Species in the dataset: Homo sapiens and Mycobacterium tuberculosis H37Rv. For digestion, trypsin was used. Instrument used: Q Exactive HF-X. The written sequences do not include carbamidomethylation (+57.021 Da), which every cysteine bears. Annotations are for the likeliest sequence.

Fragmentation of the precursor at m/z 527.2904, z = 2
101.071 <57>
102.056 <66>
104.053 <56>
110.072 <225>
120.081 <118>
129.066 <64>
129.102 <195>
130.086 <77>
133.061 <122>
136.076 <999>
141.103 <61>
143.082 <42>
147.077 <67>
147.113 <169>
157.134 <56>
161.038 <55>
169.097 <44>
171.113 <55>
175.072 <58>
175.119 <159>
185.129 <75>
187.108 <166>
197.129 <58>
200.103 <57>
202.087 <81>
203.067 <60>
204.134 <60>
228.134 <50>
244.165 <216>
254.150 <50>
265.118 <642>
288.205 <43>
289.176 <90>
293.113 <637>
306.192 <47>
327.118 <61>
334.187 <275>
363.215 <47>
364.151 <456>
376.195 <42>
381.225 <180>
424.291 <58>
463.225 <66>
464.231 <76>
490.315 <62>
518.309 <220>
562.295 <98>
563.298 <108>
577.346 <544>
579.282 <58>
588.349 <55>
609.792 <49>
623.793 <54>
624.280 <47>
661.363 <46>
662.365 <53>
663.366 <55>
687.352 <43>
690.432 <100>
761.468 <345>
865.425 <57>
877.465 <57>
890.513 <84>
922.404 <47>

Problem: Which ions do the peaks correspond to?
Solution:
| m/z | ion |
|---|---|
| 147.113 | y1 |
| 244.165 | y2 |
| 381.225 | y3 |
| 577.346 | y5 |
| 289.176 | y5^2+ |
| 690.432 | y6 |
| 761.468 | y7 |
| 890.513 | y8 |
| 293.113 | b2 |
| 364.151 | b3 |
| 129.102 | y1-H2O |
| 130.086 | y1-NH3 |
| 363.215 | y3-H2O |
| 265.118 | a2 |
| 157.134 | internal-AL-CO |
| 185.129 | internal-AL |
| 197.129 | internal-PV |
| 334.187 | internal-PVH |
| 102.056 | imm E |
| 110.072 | imm H |
| 136.076 | imm Y |

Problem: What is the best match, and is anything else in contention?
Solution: YEALPVHPK, 0.99

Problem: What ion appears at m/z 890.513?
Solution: m/z 890.513 is labelled y8, which refers to the last 8 residues (EALPVHPK), charge 1+.